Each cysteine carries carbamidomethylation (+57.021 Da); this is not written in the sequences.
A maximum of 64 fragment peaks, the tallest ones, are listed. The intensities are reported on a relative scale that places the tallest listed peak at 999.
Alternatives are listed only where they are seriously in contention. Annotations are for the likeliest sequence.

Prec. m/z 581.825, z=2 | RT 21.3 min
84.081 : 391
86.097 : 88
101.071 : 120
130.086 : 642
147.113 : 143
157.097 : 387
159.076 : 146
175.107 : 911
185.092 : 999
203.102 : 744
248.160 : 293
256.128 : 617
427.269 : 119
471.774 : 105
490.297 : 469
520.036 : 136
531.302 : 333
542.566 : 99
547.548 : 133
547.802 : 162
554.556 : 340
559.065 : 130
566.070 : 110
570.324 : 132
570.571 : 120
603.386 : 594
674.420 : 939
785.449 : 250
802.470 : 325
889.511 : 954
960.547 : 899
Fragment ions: 84.081 is Imm-K-NH3 | 86.097 is Imm-L/I | 101.071 is Imm-Q | 130.086 is y1-NH3 | 147.113 is y1 | 159.076 is int AS | 175.107 is a2 | 185.092 is b2-H2O | 203.102 is b2 | 248.160 is y2 | 256.128 is b3-H2O | 427.269 is int ALK[+114.0429] | 471.774 is y8-H2O^2 | 490.297 is y3 | 531.302 is y9^2 | 603.386 is y4 | 674.420 is y5 | 785.449 is y6-NH3 | 802.470 is y6 | 889.511 is y7 | 960.547 is y8
First choice: TTASQALK[+114.0429]TK [confident, 99%]
Modifications: a diglycine remnant of ubiquitin on K8
Chemical formula: C48H87N15O18
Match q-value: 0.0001
Taxon: Mus musculus
Measured neutral mass: 1161.635 Da

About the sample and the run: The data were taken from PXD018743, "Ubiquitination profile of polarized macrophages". The sample was obtained from Mus musculus. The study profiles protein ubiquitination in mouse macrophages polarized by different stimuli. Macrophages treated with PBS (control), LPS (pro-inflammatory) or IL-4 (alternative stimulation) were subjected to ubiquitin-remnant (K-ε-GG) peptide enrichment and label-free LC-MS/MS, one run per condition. The peptides result from digestion with trypsin. Instrument: Q Exactive (fragmentation by HCD).